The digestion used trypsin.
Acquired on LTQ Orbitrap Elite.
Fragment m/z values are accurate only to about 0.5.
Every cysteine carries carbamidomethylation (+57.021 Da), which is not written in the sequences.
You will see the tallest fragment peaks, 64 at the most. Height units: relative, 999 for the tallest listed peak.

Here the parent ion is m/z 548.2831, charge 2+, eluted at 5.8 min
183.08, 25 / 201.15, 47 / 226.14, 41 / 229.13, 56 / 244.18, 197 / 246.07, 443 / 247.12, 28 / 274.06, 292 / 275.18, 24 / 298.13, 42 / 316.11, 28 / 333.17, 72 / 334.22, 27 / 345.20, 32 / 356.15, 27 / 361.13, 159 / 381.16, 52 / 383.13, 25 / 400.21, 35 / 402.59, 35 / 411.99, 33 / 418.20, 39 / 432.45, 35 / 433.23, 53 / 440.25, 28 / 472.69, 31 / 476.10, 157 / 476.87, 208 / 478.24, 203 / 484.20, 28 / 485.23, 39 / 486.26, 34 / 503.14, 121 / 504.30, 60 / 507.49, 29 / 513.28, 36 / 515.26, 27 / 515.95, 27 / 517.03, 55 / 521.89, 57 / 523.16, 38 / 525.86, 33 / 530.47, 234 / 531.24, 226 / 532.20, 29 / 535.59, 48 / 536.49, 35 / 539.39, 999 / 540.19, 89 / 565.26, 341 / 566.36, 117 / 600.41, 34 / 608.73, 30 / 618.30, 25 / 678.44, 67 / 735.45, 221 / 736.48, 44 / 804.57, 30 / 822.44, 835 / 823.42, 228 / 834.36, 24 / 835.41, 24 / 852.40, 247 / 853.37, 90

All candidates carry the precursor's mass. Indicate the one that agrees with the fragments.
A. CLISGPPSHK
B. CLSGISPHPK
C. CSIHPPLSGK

Selected: B, CLSGISPHPK. Matched b and y fragment ions: 5 for A, 14 for B and 3 for C.

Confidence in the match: firm, 99%
Labelled peaks: {"y2-H2O": 226.14, "y2": 244.18, "a2": 246.07, "b2": 274.06, "a3": 333.17, "b3": 361.13, "y3": 381.16, "b4-H2O": 400.21, "b4": 418.20, "y4": 478.24, "b5-H2O": 513.28, "prec-H2O++": 539.39, "y5": 565.26, "y5 isotope": 566.36, "b6": 618.30, "y6": 678.44, "y7": 735.45, "y7 isotope": 736.48, "y8": 822.44, "y8 isotope": 823.42, "b8-H2O": 834.36, "b8": 852.40, "b8 isotope": 853.37}